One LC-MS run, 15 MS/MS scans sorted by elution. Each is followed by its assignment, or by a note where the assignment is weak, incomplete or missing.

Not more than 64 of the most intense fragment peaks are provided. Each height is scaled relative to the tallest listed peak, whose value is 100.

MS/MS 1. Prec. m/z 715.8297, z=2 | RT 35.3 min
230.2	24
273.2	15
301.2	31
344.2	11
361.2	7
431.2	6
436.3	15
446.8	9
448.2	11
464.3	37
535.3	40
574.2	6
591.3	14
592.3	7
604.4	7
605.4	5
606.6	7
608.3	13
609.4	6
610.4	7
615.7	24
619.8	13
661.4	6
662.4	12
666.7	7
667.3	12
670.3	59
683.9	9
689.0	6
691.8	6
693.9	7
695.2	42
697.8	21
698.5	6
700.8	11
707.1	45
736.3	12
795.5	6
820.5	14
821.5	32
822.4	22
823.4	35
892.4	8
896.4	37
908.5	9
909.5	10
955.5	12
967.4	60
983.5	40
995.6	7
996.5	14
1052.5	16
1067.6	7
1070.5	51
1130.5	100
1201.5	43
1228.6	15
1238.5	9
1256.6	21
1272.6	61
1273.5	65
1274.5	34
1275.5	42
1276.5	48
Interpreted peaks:
- y2+ +WR, 361.2
- y3+ +S, 448.2
- y4+ +C[Carbamidomethyl], 608.3
- y5+ +Q, 736.3
- y6+ +C[Carbamidomethyl], 896.4
- y7+ +A, 967.4
- y8+ +Y, 1130.5
- b1+ +[TMT6plex]-A, 301.2
- b2+ +Y, 464.3
- b3+ +A, 535.3
- b5+ +C[Carbamidomethyl]Q, 823.4
- b6+ +C[Carbamidomethyl], 983.5
- b7+ +S, 1070.5
- b8+ +W, 1256.6
- y2-NH3+, 344.2
- y3-NH3+, 431.2
- y4-NH3+, 591.3
- b7-H2O+, 1052.5
- b8-H2O+, 1238.5
- a1+, 273.2
- a2+, 436.3
- a4+, 667.3
- a5+, 795.5
- a6+, 955.5
- a8+, 1228.6
- p-H2O++, 707.1
- y4-NH3+ M+1, 592.3
- y4+ M+1, 609.4
Peptide call: [TMT6plex]-AYAC[Carbamidomethyl]QC[Carbamidomethyl]SWR
Chance of being right: 99%
Competing matches: none found
Mass error: +1.0 ppm; From protein: Cilia- and flagella-associated protein 418 (CFAP418, Q96NL8)

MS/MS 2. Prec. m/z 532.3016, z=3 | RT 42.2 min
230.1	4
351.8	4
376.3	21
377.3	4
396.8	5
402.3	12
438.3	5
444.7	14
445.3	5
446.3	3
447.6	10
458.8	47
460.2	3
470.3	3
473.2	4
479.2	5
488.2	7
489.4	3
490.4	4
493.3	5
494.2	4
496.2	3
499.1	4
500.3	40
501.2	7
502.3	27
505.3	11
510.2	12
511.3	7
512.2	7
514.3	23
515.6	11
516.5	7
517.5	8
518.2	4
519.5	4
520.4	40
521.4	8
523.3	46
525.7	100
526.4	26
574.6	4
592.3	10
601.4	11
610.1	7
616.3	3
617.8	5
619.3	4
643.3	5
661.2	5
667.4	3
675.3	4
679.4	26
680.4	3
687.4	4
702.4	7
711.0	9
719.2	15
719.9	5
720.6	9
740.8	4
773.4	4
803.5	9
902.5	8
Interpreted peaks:
- y1+ +K[TMT6plex], 376.3
- y2+ +E, 505.3
- y3+ +S, 592.3
- y4+ +S, 679.4
- y5++ +I, 396.8
- b4+, 675.3
- b5+ +Q, 803.5
- b5++, 402.3
- b6++ +I, 458.8
- b7++ +S, 502.3
- b3-H2O+, 510.2
- b9-H2O++, 601.4
- a3+, 500.3
- y1+ M+1, 377.3
- y4+ M+1, 680.4
Peptide call: [TMT6plex]-VQAM[Oxidation]QISSEK[TMT6plex]
Chance of being right: 99%
Competing matches: none found
Mass error: +1.7 ppm; From protein: Protein CDV3 homolog (CDV3, Q9UKY7)

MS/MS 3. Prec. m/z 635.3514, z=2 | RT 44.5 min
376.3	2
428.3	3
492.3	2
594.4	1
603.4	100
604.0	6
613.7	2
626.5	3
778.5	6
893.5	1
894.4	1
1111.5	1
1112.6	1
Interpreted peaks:
- y1+ +K[TMT6plex], 376.3
- y5+, 778.5
- y6+ +D, 893.5
- b2+ +[TMT6plex]-M[Oxidation]D, 492.3
- b6+, 894.4
- p-H2O++, 626.5
Peptide call: [TMT6plex]-M[Oxidation]DMGTIK[TMT6plex]
Chance of being right: 50%
Competing matches: [TMT6plex]-M[Oxidation]DGMTIK[TMT6plex] (35%); anything else (15%)
More than one sequence is compatible with the scan.

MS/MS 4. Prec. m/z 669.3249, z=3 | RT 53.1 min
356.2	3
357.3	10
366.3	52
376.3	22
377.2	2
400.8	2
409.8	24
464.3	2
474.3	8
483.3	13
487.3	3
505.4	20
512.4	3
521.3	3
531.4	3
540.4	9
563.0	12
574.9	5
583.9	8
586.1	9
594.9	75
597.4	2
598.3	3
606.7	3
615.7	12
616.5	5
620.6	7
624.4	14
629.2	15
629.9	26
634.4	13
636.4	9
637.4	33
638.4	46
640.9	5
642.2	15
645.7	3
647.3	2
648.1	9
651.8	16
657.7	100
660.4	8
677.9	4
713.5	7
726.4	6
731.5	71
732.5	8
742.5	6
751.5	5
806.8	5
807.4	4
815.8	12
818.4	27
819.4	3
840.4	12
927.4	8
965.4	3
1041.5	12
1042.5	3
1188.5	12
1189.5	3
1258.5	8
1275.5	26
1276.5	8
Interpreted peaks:
- y1+ +K[TMT6plex], 376.3
- y2+ +E, 505.4
- y3+ +E, 634.4
- y4+ +P, 731.5
- y4++, 366.3
- y5+ +S, 818.4
- y5++, 409.8
- y6+ +M[Oxidation], 965.4
- y6++, 483.3
- y7++ +N, 540.4
- y8++ +S, 583.9
- y9++ +N, 640.9
- b4+, 726.4
- b5+ +N, 840.4
- b6+ +S, 927.4
- b6++, 464.3
- b7+ +N, 1041.5
- b7++, 521.3
- b8+ +M[Oxidation], 1188.5
- b8++, 594.9
- b9+ +S, 1275.5
- b9++, 638.4
- b11++ +PE, 751.5
- y2-H2O+, 487.3
- y3-H2O+, 616.5
- y6-H2O++, 474.3
- y8-H2O++, 574.9
- b7-H2O++, 512.4
- b9-NH3+, 1258.5
- b9-H2O++, 629.2
- b10-H2O++, 677.9
- b12++ or y12++, 815.8
- y4+ M+1, 732.5
- y5+ M+1, 819.4
- b7+ M+1, 1042.5
- b8+ M+1, 1189.5
- b9+ M+1, 1276.5
Peptide call: [TMT6plex]-FGEYNSNM[Oxidation]SPEEK[TMT6plex]
Chance of being right: 99%
Competing matches: none found
Mass error: +1.2 ppm; From protein: Nucleolar protein 14 (NOP14, P78316)

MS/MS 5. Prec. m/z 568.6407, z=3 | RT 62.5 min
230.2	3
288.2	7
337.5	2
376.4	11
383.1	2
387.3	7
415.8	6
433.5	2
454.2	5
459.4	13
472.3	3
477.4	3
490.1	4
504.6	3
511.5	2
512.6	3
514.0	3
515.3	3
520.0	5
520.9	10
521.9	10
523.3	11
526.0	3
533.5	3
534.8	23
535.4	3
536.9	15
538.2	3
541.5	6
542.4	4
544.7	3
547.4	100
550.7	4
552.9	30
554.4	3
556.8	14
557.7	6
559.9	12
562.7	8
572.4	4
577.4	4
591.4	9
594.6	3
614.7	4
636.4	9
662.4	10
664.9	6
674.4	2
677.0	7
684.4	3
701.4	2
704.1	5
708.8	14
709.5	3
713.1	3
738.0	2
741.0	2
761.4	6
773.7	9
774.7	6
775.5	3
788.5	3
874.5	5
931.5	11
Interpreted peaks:
- y1+ +K[TMT6plex], 376.4
- y2+ +M[Oxidation], 523.3
- y3+ +I, 636.4
- y4+ +H, 773.7
- y5++ +G, 415.8
- y6++ +L, 472.3
- y7++ +V, 521.9
- b3+ +[TMT6plex]-DSD, 547.4
- b4+ +D, 662.4
- b5+ +V, 761.4
- b6+ +L, 874.5
- b7+ +G, 931.5
- b8++ +H, 534.8
- b9++ +I, 591.4
- b10++ +M[Oxidation], 664.9
- p-H2O+++, 562.7
- y4+ M+1, 774.7
Peptide call: [TMT6plex]-DSDDVLGHIM[Oxidation]K[TMT6plex]
Chance of being right: 99%
Competing matches: none found
Mass error: +2.2 ppm; From protein: Protein timeless homolog (TIMELESS, Q9UNS1)

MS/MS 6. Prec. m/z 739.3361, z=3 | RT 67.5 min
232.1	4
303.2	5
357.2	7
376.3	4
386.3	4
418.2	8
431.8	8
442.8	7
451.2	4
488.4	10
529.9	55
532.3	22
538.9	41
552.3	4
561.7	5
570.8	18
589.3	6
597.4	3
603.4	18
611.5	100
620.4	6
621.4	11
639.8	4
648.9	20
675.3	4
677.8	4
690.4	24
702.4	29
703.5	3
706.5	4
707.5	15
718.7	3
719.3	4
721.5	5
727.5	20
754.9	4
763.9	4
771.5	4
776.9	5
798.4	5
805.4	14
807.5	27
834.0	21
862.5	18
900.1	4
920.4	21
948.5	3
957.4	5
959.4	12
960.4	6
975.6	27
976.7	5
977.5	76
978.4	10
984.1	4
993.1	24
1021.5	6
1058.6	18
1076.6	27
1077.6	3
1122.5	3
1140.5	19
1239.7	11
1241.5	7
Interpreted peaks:
- y2+ +GR, 232.1
- y3+ +A, 303.2
- y4+ +D, 418.2
- y5+ +N, 532.3
- y6+ +A, 603.4
- y7+ +S, 690.4
- y8+ +D, 805.4
- y9+ +D, 920.4
- y10+ +G, 977.5
- y11+ +Y, 1140.5
- y11++, 570.8
- y12+ +T, 1241.5
- y12++, 621.4
- y13++ +L, 677.8
- b3+ +[TMT6plex]-QC[Carbamidomethyl]A, 589.3
- b4+ +L, 702.4
- b5+ +C[Carbamidomethyl], 862.5
- b5++, 431.8
- b6+ +L, 975.6
- b6++, 488.4
- b7+ +T, 1076.6
- b7++, 538.9
- b8+ +Y, 1239.7
- b9++ +G, 648.9
- b10++ +D, 706.5
- b11++ +D, 763.9
- b12++ +S, 807.5
- b14++ +AN, 900.1
- b16++ +DA, 993.1
- b17++ +G, 1021.5
- y10-H2O+, 959.4
- y11-H2O+, 1122.5
- b7-H2O+, 1058.6
- b11-H2O++, 754.9
- b12-H2O++, 798.4
- b13-H2O++, 834.0
- b15-H2O++, 948.5
- b16-H2O++, 984.1
- b4+ M+1, 703.5
- b6+ M+1, 976.7
- y10+ M+1, 978.4
- b7+ M+1, 1077.6
Peptide call: [TMT6plex]-QC[Carbamidomethyl]ALC[Carbamidomethyl]LTYGDDSANDAGR
Chance of being right: 99%
Competing matches: none found
Mass error: +1.3 ppm; From protein: Histone-lysine N-methyltransferase 2A (KMT2A, Q03164)

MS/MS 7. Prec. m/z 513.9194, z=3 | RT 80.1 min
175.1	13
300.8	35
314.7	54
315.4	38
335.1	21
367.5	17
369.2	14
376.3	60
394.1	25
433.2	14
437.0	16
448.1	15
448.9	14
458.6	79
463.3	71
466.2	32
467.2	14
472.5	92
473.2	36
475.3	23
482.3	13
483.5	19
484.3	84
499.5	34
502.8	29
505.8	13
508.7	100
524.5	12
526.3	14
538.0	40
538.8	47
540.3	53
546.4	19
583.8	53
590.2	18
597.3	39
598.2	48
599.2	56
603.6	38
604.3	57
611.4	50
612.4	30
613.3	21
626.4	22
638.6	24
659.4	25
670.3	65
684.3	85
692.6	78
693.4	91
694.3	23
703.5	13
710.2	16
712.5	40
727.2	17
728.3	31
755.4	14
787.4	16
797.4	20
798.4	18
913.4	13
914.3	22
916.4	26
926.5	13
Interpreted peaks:
- y1+ +R, 175.1
- y2+ +C[Carbamidomethyl], 335.1
- y3+ +M, 466.2
- y4+ +M, 597.3
- b2+ +[TMT6plex]-RL, 499.5
- b3++ +E, 314.7
- b5++ +WE, 472.5
- b6++ +M, 538.0
- b7++ +M, 603.6
- b2-NH3+, 482.3
- y3+ M+1, 467.2
Peptide call: [TMT6plex]-RLEWEMMC[Carbamidomethyl]R
Chance of being right: 99%
Competing matches: none found
Mass error: +0.3 ppm; From protein: RRP15-like protein (RRP15, Q9Y3B9)

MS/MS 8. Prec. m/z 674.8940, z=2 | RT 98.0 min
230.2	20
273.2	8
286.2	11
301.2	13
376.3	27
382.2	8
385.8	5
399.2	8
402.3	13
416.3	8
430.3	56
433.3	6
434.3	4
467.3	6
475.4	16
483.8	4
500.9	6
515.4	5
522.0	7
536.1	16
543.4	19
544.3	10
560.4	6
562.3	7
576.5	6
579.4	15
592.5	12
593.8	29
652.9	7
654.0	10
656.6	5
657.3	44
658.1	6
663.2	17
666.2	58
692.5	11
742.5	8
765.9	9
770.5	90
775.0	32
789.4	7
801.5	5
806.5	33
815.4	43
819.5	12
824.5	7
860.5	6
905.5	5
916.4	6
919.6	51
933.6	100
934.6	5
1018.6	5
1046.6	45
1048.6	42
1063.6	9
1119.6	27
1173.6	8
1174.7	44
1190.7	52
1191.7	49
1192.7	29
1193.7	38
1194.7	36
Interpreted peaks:
- y3+ +LQR, 416.3
- y4+ +Y, 579.4
- y5+ +L, 692.5
- y6+ +N, 806.5
- y7+ +I, 919.6
- y8+ +E, 1048.6
- b1+ +[TMT6plex]-A, 301.2
- b2+ +E, 430.3
- b3+ +I, 543.4
- b4+ +N, 657.3
- b5+ +L, 770.5
- b6+ +Y, 933.6
- b7+ +L, 1046.6
- b8+ +Q, 1174.7
- y2-NH3+, 286.2
- y3-NH3+, 399.2
- y4-NH3+, 562.3
- y6-NH3+, 789.4
- b6-NH3+, 916.4
- a1+, 273.2
- a2+, 402.3
- a3+, 515.4
- a5+, 742.5
- a6+, 905.5
- a7+, 1018.6
- p-H2O++, 666.2
- b6+ M+1, 934.6
Peptide call: [TMT6plex]-AEINLYLQR
Chance of being right: 99%
Competing matches: none found
Mass error: +1.6 ppm; From protein: Peptidyl-prolyl cis-trans isomerase FKBP7 (FKBP7, Q9Y680)

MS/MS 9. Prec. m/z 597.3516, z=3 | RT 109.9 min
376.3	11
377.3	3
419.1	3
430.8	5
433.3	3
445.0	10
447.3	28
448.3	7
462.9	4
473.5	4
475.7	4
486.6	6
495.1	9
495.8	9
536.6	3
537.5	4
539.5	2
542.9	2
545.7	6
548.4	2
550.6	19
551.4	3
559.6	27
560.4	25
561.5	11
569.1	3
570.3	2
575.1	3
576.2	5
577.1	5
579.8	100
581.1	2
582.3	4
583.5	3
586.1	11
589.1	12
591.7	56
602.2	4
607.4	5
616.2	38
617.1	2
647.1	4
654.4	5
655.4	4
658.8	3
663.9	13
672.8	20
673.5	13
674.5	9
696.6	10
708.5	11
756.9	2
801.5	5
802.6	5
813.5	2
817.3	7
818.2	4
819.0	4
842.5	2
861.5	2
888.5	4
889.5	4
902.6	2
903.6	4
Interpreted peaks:
- y1+ +K[TMT6plex], 376.3
- y2+ +A, 447.3
- y4+ +LL, 673.5
- y5+ +Q, 801.5
- y6+ +T, 902.6
- b3+ +[TMT6plex]-YNF, 654.4
- b5+ +PH, 888.5
- b5++, 445.0
- b6++ +T, 495.1
- b7++ +Q, 559.6
- b8++ +L, 616.2
- b9++ +L, 672.8
- b7-H2O++, 550.6
- p-H2O+++, 591.7
- y1+ M+1, 377.3
- y2+ M+1, 448.3
Peptide call: [TMT6plex]-YNFPHTQLLAK[TMT6plex]
Chance of being right: 99%
Competing matches: none found
Mass error: +2.1 ppm; From protein: tRNA (cytosine(38)-C(5))-methyltransferase (TRDMT1, O14717)

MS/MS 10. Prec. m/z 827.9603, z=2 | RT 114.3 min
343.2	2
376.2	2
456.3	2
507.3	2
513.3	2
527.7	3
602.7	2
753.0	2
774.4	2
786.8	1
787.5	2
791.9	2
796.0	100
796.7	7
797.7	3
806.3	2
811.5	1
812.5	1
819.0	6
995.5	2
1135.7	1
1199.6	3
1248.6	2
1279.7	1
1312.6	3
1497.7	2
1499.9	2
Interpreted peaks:
- y1+ +K[TMT6plex], 376.2
- y2+ +M, 507.3
- y8+, 1199.6
- y9+ +I, 1312.6
- b1+ +[TMT6plex]-L, 343.2
- b2+ +I, 456.3
- b3+ +G, 513.3
- b5+ +M[Oxidation]N, 774.4
- b9+, 1279.7
- p-H2O++, 819.0
Peptide call: [TMT6plex]-LIGM[Oxidation]NC[Carbamidomethyl]TLMK[TMT6plex]
Chance of being right: 90%
Competing matches: none found
Mass error: +2.3 ppm; From protein: Ribonucleoside-diphosphate reductase subunit M2 (RRM2, P31350)

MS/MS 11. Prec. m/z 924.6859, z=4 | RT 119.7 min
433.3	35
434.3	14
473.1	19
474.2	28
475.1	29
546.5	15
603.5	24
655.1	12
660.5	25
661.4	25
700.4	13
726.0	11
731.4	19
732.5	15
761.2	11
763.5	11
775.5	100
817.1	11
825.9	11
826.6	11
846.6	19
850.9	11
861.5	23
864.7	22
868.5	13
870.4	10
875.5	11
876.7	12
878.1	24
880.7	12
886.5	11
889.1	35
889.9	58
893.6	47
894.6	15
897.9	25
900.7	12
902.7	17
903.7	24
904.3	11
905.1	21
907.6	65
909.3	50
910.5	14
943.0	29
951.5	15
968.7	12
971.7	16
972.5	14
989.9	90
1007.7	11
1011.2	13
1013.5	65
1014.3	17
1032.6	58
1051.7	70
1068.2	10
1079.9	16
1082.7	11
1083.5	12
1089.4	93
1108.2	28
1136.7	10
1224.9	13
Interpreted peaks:
- y2+ +GK[TMT6plex], 433.3
- y3+ +L, 546.5
- y4+ +G, 603.5
- y5+ +G, 660.5
- y6+ +A, 731.4
- y14++, 878.1
- b6+, 909.3
- b8+ +VQ, 1136.7
- b15++, 971.7
- y7+ or b13++, 846.6
- b16-H2O++ or y25+++, 1011.2
- y2+ M+1, 434.3
- b6+ M+1, 910.5
Peptide call: [TMT6plex]-GTDYENVQIHM[Oxidation]GTIHPEFC[Carbamidomethyl]DEMDAGGLGK[TMT6plex]
Chance of being right: 70%
Competing matches: [TMT6plex]-GTDYENVQIHMGTIHPEFC[Carbamidomethyl]DEM[Oxidation]DAGGLGK[TMT6plex] (15%)
Localization is not certain.
From protein: Chromosome alignment-maintaining phosphoprotein 1 (CHAMP1, Q96JM3)

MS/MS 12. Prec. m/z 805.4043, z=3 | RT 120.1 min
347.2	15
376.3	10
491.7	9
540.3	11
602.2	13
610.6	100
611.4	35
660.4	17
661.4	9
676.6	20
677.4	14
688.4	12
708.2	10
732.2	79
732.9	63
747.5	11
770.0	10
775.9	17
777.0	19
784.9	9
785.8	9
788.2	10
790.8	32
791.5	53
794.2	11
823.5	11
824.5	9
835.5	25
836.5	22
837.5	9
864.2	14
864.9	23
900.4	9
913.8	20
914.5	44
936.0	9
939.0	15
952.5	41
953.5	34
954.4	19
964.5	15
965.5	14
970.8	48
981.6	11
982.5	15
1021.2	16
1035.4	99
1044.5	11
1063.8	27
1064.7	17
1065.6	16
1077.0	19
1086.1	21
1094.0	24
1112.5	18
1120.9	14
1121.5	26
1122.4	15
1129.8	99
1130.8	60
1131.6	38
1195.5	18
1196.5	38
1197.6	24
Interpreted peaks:
- y3+ +TAR, 347.2
- y6+ +VIE, 688.4
- y7+ +F, 835.5
- y8+ +E, 964.5
- y9+ +V, 1063.8
- y10++ +R, 610.6
- y13++ +GAD, 732.2
- b4+, 660.4
- b5+ +Y, 823.5
- b6+ +E, 952.5
- b9+ +GAD, 1195.5
- b10++ +R, 676.6
- b12++ +VE, 790.8
- b13++ +F, 864.2
- b14++ +V, 913.8
- b18++, 1120.9
- b4+ M+1, 661.4
Peptide call: [TMT6plex]-GC[Carbamidomethyl]VNYEGADRVEFVIETAR
Chance of being right: 99%
Competing matches: none found
Mass error: +0.5 ppm; From protein: Interferon regulatory factor 2-binding protein 2 (IRF2BP2, Q7Z5L9)

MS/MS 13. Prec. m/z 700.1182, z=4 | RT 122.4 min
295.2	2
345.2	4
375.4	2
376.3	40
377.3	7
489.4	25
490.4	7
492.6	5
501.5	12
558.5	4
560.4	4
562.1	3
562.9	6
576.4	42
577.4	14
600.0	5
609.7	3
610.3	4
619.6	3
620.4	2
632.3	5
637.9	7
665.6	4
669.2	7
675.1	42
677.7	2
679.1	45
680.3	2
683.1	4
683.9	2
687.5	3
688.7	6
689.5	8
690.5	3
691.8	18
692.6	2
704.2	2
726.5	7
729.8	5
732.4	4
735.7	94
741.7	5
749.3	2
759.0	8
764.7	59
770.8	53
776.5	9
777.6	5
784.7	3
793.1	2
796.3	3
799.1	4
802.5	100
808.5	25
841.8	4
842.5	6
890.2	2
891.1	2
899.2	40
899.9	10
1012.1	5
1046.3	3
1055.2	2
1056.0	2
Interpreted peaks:
- y1+ +K[TMT6plex], 376.3
- y2+ +L, 489.4
- y3+ +S, 576.4
- y4+ +I, 689.5
- y5+ +S, 776.5
- y7++ +PQ, 501.5
- b1+ +[TMT6plex]-D, 345.2
- b13++, 899.2
- b15+++ +PQ, 675.1
- b18+++ +SIS, 770.8
- b19+++ +L, 808.5
- y15-H2O+++, 691.8
- y1+ M+1, 377.3
- y2+ M+1, 490.4
- y3+ M+1, 577.4
- y4+ M+1, 690.5
- y5+ M+1, 777.6
Peptide call: [TMT6plex]-DPAGHFHQVWYDNPQSISLK[TMT6plex]
Chance of being right: 99%
Competing matches: none found
Mass error: +1.7 ppm; From protein: Di-N-acetylchitobiase (CTBS, Q01459)

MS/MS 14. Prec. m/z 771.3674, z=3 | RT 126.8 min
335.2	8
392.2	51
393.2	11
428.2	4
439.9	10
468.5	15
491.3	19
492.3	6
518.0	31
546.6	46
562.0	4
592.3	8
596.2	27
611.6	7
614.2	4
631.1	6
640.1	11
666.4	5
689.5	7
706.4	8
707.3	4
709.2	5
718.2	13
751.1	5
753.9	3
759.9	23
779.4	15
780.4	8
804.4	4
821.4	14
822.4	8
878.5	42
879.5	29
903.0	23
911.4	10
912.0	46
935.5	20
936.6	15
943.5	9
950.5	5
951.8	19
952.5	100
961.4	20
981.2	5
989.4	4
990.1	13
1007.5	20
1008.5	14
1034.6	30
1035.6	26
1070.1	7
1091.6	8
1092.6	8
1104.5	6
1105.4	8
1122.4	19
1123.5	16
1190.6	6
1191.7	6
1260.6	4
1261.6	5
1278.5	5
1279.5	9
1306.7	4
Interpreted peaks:
- y2+ +C[Carbamidomethyl]R, 335.2
- y3+ +G, 392.2
- y4+ +V, 491.3
- y5+ +T, 592.3
- y6+ +N, 706.4
- y7+ +D, 821.4
- y8+ +E, 950.5
- y9+ +G, 1007.5
- y10+ +D, 1122.4
- y10++, 562.0
- y11++ +V, 611.6
- y12+ +G, 1278.5
- y12++, 640.1
- y13++ +V, 689.5
- y14++ +G, 718.2
- b3+ +[TMT6plex]-C[Carbamidomethyl]EF, 666.4
- b4+ +L, 779.4
- b5+ +V, 878.5
- b5++, 439.9
- b6+ +G, 935.5
- b6++, 468.5
- b7+ +V, 1034.6
- b7++, 518.0
- b8+ +G, 1091.6
- b8++, 546.6
- b9+ +V, 1190.6
- b9++, 596.2
- b15++, 911.4
- y10-H2O+, 1104.5
- y10-NH3+, 1105.4
- y12-H2O+, 1260.6
- y12-NH3+, 1261.6
- y3+ M+1, 393.2
- y4+ M+1, 492.3
- y6+ M+1, 707.3
- b4+ M+1, 780.4
- y7+ M+1, 822.4
- b5+ M+1, 879.5
- y9+ M+1, 1008.5
- y10+ M+1, 1123.5
Peptide call: [TMT6plex]-C[Carbamidomethyl]EFLVGVGVDGEDNTVGC[Carbamidomethyl]R
Chance of being right: 99%
Competing matches: none found
Mass error: +1.2 ppm; From protein: tRNA (uracil-5-)-methyltransferase homolog A (TRMT2A, Q8IZ69)

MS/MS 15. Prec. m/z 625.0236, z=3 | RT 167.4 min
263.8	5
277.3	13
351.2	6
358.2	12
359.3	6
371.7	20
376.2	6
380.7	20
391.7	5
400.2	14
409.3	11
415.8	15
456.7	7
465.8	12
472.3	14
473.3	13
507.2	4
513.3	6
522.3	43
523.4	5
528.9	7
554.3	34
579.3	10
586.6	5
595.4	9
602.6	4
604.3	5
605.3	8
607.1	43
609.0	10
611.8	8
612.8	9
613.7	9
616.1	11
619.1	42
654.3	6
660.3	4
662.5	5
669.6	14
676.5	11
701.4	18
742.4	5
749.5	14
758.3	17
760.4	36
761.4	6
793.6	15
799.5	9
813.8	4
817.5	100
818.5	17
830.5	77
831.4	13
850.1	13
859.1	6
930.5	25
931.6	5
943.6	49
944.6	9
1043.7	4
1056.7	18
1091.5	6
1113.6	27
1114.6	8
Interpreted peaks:
- y4+, 522.3
- y6+ +HT, 760.4
- y6++, 380.7
- y7+ +G, 817.5
- y7++, 409.3
- y8+ +L, 930.5
- y8++, 465.8
- y9+ +L, 1043.7
- y11++ +FE, 660.3
- b1+ +[TMT6plex]-Q, 358.2
- b3+ +PV, 554.3
- b4+ +F, 701.4
- b5+ +E, 830.5
- b5++, 415.8
- b6+ +L, 943.6
- b6++, 472.3
- b7+ +L, 1056.7
- b7++, 528.9
- b8+ +G, 1113.6
- b10++ +HT, 676.5
- b12++ +YA, 793.6
- b13++ +I, 850.1
- y5-H2O+, 605.3
- y6-H2O+, 742.4
- y7-H2O+, 799.5
- y7-H2O++, 400.2
- y8-H2O++, 456.7
- y9-H2O++, 513.3
- y13++ or b11++, 758.3
- p-H2O+++, 619.1
- y4+ M+1, 523.4
- y6+ M+1, 761.4
- y7+ M+1, 818.5
- b5+ M+1, 831.4
- y8+ M+1, 931.6
- b6+ M+1, 944.6
- b8+ M+1, 1114.6
Peptide call: [TMT6plex]-QPVFELLGHTYAIR
Chance of being right: 99%
Competing matches: none found
Mass error: +1.6 ppm; From protein: Peroxisomal targeting signal 2 receptor (PEX7, O00628)

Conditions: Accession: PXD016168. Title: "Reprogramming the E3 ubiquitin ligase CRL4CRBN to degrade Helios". The sample was taken from Homo sapiens. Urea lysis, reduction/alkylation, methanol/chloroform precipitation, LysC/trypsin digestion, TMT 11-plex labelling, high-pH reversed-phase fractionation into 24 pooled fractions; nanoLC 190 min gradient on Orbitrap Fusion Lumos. Experimental condition: run type: fraction series; strain: Jurkat; material: cells; health: T-cell acute lymphoblastic leukemia cell line; time: 4 hours; tmt channels: vehicle (DMSO) x3, ALV1 1 µM, ALV2 1 µM; fraction: 7. Digestion protease: trypsin. Instrument: Orbitrap Fusion Lumos, CID. Expect fragment mass errors of up to 0.5 m/z.